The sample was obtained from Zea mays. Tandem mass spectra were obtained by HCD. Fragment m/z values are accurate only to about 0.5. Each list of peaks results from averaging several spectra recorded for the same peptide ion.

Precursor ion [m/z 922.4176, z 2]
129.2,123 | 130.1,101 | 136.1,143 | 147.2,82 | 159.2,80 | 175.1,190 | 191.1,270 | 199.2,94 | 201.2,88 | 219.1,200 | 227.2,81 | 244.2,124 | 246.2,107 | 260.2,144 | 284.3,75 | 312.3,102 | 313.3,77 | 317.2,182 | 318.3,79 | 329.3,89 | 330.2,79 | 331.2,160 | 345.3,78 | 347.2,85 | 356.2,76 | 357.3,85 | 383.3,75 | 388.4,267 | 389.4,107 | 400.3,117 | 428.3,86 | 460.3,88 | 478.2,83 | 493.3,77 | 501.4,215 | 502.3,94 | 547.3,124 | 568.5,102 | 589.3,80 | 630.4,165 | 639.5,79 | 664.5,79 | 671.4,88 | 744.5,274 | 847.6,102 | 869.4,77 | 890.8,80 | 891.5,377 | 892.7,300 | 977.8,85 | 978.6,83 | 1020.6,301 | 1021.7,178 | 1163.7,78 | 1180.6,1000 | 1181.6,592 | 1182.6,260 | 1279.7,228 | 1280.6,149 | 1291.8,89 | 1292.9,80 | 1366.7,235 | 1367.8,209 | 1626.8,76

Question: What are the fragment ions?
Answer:
| m/z | ion |
|---|---|
| 175.1 | y1 |
| 191.1 | a2 |
| 201.2 | b2-H2O |
| 219.1 | b2 |
| 246.2 | y2 |
| 317.2 | y3 |
| 345.3 | b4-H2O |
| 388.4 | y4 |
| 460.3 | b5-H2O |
| 478.2 | b5 |
| 501.4 | y5 |
| 502.3 | y5 iso1 |
| 547.3 | b6-H2O |
| 630.4 | y6 |
| 664.5 | b7 |
| 744.5 | y7 |
| 891.5 | y8 |
| 1020.6 | y9 |
| 1021.7 | y9 iso1 |
| 1163.7 | y10-NH3 |
| 1180.6 | y10 |
| 1181.6 | y10 iso1 |
| 1279.7 | y11 |
| 1280.6 | y11 iso1 |
| 1366.7 | y12 |
| 1367.8 | y12 iso1 |

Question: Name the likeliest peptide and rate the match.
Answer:
- AFSGDSVC[Carbamidomethyl]EFNEIAAAR, probability 0.99